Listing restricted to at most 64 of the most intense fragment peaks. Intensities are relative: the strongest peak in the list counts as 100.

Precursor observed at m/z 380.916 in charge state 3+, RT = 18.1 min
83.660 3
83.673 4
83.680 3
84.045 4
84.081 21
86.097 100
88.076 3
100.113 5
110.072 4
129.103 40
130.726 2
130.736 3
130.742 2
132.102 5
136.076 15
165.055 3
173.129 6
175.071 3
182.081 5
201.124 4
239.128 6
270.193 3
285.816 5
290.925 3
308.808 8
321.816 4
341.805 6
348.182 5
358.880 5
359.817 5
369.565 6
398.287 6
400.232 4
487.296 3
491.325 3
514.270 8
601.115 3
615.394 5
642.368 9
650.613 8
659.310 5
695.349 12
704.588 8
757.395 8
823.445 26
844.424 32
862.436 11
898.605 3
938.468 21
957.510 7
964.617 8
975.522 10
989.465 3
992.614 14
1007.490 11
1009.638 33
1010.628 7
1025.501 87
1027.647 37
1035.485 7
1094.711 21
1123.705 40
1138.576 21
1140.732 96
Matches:
1) RIKQKRAQL, probability 0.98
Modified residues: none
Share of listed intensity explained: 33%
Bond coverage: 5 of 8
Precursor neutral mass: 1139.726 Da
Annotated peaks:
83.660 3 none
83.673 4 none
83.680 3 none
84.045 4 imm(Q-NH3)
84.081 21 imm(K-NH3)
86.097 100 imm(L/I)
88.076 3 none
100.113 5 none
110.072 4 none
129.103 40 none
130.726 2 none
130.736 3 none
130.742 2 none
132.102 5 y1+
136.076 15 none
165.055 3 none
173.129 6 none
175.071 3 none
182.081 5 none
201.124 4 none
239.128 6 none
270.193 3 b2+
285.816 5 none
290.925 3 none
308.808 8 none
321.816 4 none
341.805 6 none
348.182 5 none
358.880 5 none
359.817 5 none
369.565 6 none
398.287 6 b3+
400.232 4 none
487.296 3 y4+
491.325 3 none
514.270 8 none
601.115 3 none
615.394 5 y5+
642.368 9 none
650.613 8 none
659.310 5 none
695.349 12 none
704.588 8 none
757.395 8 none
823.445 26 none
844.424 32 none
862.436 11 none
898.605 3 none
938.468 21 none
957.510 7 none
964.617 8 none
975.522 10 none
989.465 3 none
992.614 14 b8-NH3+
1007.490 11 none
1009.638 33 b8+
1010.628 7 none
1025.501 87 none
1027.647 37 none
1035.485 7 none
1094.711 21 none
1123.705 40 none
1138.576 21 none
1140.732 96 parent+

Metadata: Sample source (organism): Homo sapiens. Sample conditions: material: lung tumor tissue; clinical group: non-small cell lung carcinoma; extract: MHC class I immunoprecipitation (W6/32), eluted peptides. No enzymatic digestion preceded the measurement of these peptides. Which instrument? orbitrap.